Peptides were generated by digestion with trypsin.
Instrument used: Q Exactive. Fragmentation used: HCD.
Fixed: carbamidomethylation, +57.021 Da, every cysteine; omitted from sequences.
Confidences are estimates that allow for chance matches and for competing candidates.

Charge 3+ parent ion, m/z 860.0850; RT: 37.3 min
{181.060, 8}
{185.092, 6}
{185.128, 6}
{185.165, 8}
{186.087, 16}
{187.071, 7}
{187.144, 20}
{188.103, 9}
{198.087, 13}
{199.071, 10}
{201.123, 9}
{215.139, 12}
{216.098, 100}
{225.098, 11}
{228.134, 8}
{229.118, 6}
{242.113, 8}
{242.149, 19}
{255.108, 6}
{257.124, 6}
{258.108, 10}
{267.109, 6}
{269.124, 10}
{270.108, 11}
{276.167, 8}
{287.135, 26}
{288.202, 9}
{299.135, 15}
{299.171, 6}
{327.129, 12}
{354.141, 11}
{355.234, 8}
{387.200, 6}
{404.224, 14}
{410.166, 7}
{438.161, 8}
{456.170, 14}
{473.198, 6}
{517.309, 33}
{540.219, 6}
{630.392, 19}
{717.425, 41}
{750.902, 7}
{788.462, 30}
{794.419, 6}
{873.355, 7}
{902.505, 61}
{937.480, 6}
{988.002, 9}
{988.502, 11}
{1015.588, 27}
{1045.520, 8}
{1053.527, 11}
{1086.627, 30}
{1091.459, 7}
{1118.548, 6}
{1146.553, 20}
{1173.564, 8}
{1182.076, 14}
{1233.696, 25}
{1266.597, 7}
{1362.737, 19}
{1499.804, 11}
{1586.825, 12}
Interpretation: TNAGEMTTWSHEFAINASIIQTR
Confidence: 99%
Next best: none close
PTMs: none
Calculated monoisotopic mass: 2577.2282 Da
Precursor error: +1.9 ppm
Explained intensity: 82%
Bonds covered: 18 of 22
Observed mass: 2577.233 Da
What each peak is: 276.167 y2 | 404.224 y3 | 517.309 y4 | 630.392 y5 | 717.425 y6 | 788.462 y7 | 902.505 y8 | 1015.588 y9 | 1086.627 y10 | 1233.696 y11 | 1362.737 y12 | 1499.804 y13 | 1586.825 y14 | 937.480 y16^2+ | 988.002 y17^2+ | 1053.527 y18^2+ | 1146.553 y20^2+ | 1182.076 y21^2+ | 216.098 b2 | 287.135 b3 | 473.198 b5 | 387.200 y3-NH3 | 1173.564 y21-NH3^2+ | 198.087 b2-H2O | 199.071 b2-NH3 | 269.124 b3-H2O | 270.108 b3-NH3 | 327.129 b4-NH3 | 456.170 b5-NH3 | 188.103 a2 | 185.128 internal-AI | 186.087 internal-NA | 187.071 internal-GE | 201.123 internal-SI | 225.098 internal-SH | 228.134 internal-IN | 242.149 internal-IQ | 258.108 internal-AGE | 267.109 internal-HE | 299.171 internal-AIN | 354.141 internal-SHE | 355.234 internal-IIQ | 540.219 internal-WSHE | 988.502 y17^2+ isotope